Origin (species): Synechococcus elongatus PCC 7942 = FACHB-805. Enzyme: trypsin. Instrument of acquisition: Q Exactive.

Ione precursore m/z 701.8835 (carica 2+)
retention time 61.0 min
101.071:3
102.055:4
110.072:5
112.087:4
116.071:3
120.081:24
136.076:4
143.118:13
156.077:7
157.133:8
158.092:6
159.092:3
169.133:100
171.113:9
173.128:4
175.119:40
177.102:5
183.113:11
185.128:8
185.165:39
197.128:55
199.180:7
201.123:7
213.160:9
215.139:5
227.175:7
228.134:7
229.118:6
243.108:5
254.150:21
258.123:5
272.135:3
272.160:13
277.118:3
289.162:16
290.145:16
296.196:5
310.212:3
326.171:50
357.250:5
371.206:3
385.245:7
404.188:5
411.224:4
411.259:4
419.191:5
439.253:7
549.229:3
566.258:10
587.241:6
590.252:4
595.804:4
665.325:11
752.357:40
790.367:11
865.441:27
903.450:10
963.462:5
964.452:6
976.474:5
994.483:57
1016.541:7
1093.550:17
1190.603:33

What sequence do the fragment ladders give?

Converting the precursor at m/z 701.8835 (2+) to neutral mass gives 1401.752 Da.

y ladder as read from the C-terminus, with water plus a proton (19.018) as the base:
y1 175.119: +156.101 = R
y2 290.145: +115.026 = D
y3 419.191: +129.046 = E
y4 566.258: +147.067 = F
y5 665.325: +99.067 = V
y6 752.357: +87.032 = S
y7 865.441: +113.084 = L/I
y8 994.483: +129.042 = E
y9 1093.550: +99.067 = V
y10 1190.603: +97.053 = P
MH+ exceeds the last y ion by 212.16, corresponding to tentatively L/I + V, order unknown

b ladder, read from the N-terminal end, beginning with a proton (1.007):
b2 213.160: +212.153 = tentatively L/I + V, order unknown
b3 310.212: +97.052 = P

The steps fix <gap 212.153>PVELSVFEDR, where a mass stands for residues that they leave open. Leu and Ile weigh the same, so both are written L.

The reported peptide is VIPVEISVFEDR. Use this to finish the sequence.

212.153: VI, 212.152 by calculation
The peptide's calculated mass is 1401.750 Da.

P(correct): 99%
Ion assignments:
m/z 102.055: immonium E
m/z 112.087: immonium R-NH3
m/z 120.081: immonium F
m/z 158.092: y1-NH3
m/z 169.133: internal-PV-CO
m/z 173.128: internal-IS-CO
m/z 175.119: y1
m/z 183.113: internal-IS-H2O
m/z 185.165: a2
m/z 197.128: internal-PV
m/z 201.123: internal-IS
m/z 213.160: b2
m/z 229.118: internal-VE
m/z 272.135: y2-H2O
m/z 277.118: internal-FE
m/z 290.145: y2
m/z 310.212: b3
m/z 326.171: internal-PVE
m/z 419.191: y3
m/z 439.253: internal-IPVE
m/z 549.229: y4-NH3
m/z 566.258: y4
m/z 595.804: y10²⁺
m/z 665.325: y5
m/z 752.357: y6
m/z 865.441: y7
m/z 976.474: y8-H2O
m/z 994.483: y8
m/z 1093.550: y9
m/z 1190.603: y10